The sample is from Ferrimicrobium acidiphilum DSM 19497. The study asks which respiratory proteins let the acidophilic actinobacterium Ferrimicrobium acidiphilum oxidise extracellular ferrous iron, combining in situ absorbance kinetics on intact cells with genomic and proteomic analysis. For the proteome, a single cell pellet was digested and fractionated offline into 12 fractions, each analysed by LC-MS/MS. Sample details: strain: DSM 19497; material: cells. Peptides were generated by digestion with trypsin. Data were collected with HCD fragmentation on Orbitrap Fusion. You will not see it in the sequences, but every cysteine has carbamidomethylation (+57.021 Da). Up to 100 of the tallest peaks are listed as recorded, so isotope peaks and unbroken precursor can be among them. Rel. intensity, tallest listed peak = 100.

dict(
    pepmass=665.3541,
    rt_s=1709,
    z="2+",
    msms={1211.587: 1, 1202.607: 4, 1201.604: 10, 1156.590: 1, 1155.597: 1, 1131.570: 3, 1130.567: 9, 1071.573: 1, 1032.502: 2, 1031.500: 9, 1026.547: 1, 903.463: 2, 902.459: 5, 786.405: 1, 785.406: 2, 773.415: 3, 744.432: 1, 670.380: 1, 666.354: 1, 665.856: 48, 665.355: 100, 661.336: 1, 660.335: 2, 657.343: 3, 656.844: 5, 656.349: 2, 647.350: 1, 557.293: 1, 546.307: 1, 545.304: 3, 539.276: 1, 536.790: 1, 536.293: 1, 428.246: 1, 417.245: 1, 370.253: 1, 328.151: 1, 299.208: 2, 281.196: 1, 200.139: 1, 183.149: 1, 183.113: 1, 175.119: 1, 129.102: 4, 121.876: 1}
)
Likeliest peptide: KAVEELDQLER - firm
Modifications: none
Elemental formula: C56H96N16O21
Matched intensity: 95%
Organism: Ferrimicrobium acidiphilum
Observed mass: 1328.694 Da
Stretches of unproven order: none
Assigned peaks:
y(1)	175.119
y(3)	417.245
y(4)	545.304
y(5)	660.335
y(6)	773.415
y(7)	902.459
y(8)	1031.500
y(9)	1130.567
y(10)	1201.604
b(2)	200.139
b(3)	299.208
b(4)	428.246
b(5)	557.293
b(6)	670.380
b(7)	785.406
b(9)	1026.547
b(10)	1155.597
b(2)-NH3	183.113
b(3)-H2O	281.196
b(5)-H2O	539.276
parent-H2O²⁺	656.349
parent-NH3²⁺	656.844
parent²⁺	665.355
y(4) isotope	546.307
parent-NH3²⁺ isotope	657.343
y(5) isotope	661.336
parent²⁺ isotope	665.856
parent²⁺ 2nd isotope	666.354
b(7) isotope	786.405
y(7) isotope	903.463
y(8) isotope	1032.502
y(9) isotope	1131.570
y(10) isotope	1202.607